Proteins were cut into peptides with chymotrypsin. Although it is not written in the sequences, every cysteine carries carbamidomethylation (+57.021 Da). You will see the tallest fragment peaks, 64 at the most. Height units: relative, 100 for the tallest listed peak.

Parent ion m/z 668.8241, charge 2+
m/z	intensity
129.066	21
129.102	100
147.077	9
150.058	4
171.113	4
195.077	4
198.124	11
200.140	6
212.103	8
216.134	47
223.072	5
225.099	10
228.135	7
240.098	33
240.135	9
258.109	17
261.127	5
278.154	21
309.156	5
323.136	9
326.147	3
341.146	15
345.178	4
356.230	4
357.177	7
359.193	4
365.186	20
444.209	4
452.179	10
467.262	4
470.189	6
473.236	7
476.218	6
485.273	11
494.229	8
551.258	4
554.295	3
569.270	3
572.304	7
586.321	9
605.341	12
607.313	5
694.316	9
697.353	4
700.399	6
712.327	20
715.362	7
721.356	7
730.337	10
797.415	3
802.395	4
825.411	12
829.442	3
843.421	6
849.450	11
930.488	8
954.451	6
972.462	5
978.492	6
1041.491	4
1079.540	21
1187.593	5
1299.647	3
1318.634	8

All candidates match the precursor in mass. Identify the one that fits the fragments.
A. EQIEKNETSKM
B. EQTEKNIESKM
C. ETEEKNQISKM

B. The number of matched b and y ions is 7 for A, 14 for B and 5 for C.

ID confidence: 99%
Assignments:
y1	150.058
b2-H2O	240.098
b2	258.109
y2-NH3	261.127
y2	278.154
b3-H2O	341.146
int. ESK	345.178
int. KNI	356.230
int. NIE	357.177
int. TEK	359.193
y3	365.186
int. NIES	444.209
b4-H2O	470.189
int. TEKN	473.236
y4-H2O	476.218
int. EKNI	485.273
y4	494.229
y5	607.313
b6-H2O	712.327
y6	721.356
b6	730.337
b7-H2O	825.411
b7	843.421
y7	849.450
b8-H2O	954.451
b8	972.462
y8	978.492
b9-H2O	1041.491
y9	1079.540
b10	1187.593